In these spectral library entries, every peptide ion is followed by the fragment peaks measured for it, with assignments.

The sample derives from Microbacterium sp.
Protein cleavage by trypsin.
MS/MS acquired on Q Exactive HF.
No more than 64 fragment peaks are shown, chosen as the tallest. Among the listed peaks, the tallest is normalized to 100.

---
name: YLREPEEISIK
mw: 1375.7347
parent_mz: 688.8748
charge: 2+
mzs: [147.113, 917.435, 130.086, 129.103, 1117.552, 1202.649, 347.229, 1099.542, 801.458, 136.076, 260.198, 702.391, 900.527, 1230.637, 788.389, 1089.550, 1030.521, 249.160]
intensities: [100, 65, 63, 48, 39, 36, 32, 30, 27, 25, 23, 19, 12, 12, 12, 11, 10, 8]
assignment: ["y1+", "b7+", "y1-NH3+", "y1-H2O+", "b9+", "a10+", "y3+", "b9-H2O+", null, "imm Y", "y2+", null, null, "b10+", "b6+", null, "b8+", "a2+"]
Certainty: near certain

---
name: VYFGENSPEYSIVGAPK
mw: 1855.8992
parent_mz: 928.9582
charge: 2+
mzs: [235.144, 1060.573, 244.166, 263.139, 136.075, 372.224, 1147.591, 1447.709, 1261.642, 471.291, 390.165, 334.141, 1594.786, 205.097, 671.409, 521.454, 834.471, 535.215, 497.199, 301.115]
intensities: [100, 87, 76, 74, 63, 52, 43, 39, 34, 25, 12, 12, 12, 11, 9, 9, 9, 8, 8, 8]
assignment: ["a2+", "y10+", "y2+", "b2+", "imm Y", "y4+", "y11+", "y14+", "y12+", "y5+", "PEY internal", "FGE internal", "y15+", "FG internal", "y7+", null, "y8+", null, null, "GEN internal"]
Certainty: near certain